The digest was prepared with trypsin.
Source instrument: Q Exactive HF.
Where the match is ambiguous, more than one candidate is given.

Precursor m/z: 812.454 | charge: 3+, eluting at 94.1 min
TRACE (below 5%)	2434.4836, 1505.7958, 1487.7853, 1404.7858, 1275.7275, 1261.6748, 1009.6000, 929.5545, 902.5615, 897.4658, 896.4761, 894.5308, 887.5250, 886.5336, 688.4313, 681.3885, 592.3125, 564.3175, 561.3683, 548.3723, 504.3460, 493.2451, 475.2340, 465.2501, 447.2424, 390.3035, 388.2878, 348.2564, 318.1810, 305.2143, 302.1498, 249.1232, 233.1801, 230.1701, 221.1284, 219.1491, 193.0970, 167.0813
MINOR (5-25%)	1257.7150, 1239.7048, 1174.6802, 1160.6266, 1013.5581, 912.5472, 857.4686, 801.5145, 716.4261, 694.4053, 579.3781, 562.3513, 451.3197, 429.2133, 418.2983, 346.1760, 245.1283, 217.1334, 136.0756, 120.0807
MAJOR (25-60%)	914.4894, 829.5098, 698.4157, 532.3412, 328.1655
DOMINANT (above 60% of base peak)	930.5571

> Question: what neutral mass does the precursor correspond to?
Multiplying (m/z − 1.00728) by 3 gives a neutral mass of 2434.340 Da.

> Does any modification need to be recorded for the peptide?
Yes. Reportable: a TMTpro tag on the N-terminus and a TMTpro tag on K16.

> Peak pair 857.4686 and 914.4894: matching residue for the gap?
A difference of 57.0208 is observed; it matches glycine (G), residue mass 57.0215.

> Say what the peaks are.
* 451.3197 = y_1
* 579.3781 = y_2
* 694.4053 = y_3
* 857.4686 = y_4
* 914.4894 = y_5
* 1013.5581 = y_6
* 1160.6266 = y_7
* 1261.6748 = y_8
* 1505.7958 = y_10
* 418.2983 = b_1
* 532.3412 = b_2
* 716.4261 = b_4
* 829.5098 = b_5
* 930.5571 = b_6
* 1174.6802 = b_8
* 1275.7275 = b_9
* 561.3683 = y_2-H2O
* 562.3513 = y_2-NH3
* 896.4761 = y_5-H2O
* 897.4658 = y_5-NH3
* 1487.7853 = y_10-H2O
* 698.4157 = b_4-H2O
* 912.5472 = b_6-H2O
* 1009.6000 = b_7-H2O
* 1257.7150 = b_9-H2O
* 1404.7858 = b_10-H2O
* 390.3035 = a_1
* 504.3460 = a_2
* 688.4313 = a_4
* 801.5145 = a_5
* 902.5615 = a_6
* 217.1334 = int. PF-CO
* 221.1284 = int. FT-CO
* 245.1283 = int. PF
* 249.1232 = int. FT
* 328.1655 = int. TPF-H2O
* 346.1760 = int. TPF
* 493.2451 = int. PFTF
* 592.3125 = int. PFTFV
* 120.0807 = immonium F
* 136.0756 = immonium Y
* 305.2143 = whole tag

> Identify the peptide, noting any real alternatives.
1. [TMTpro]-LNPSLTPFTFVGYDQK[TMTpro]	0.99

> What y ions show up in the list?
y1, y2, y3, y4, y5, y6, y7, y8 and y10.

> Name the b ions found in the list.
b1, b2, b4, b5, b6, b8 and b9.

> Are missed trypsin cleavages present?
The peptide contains none.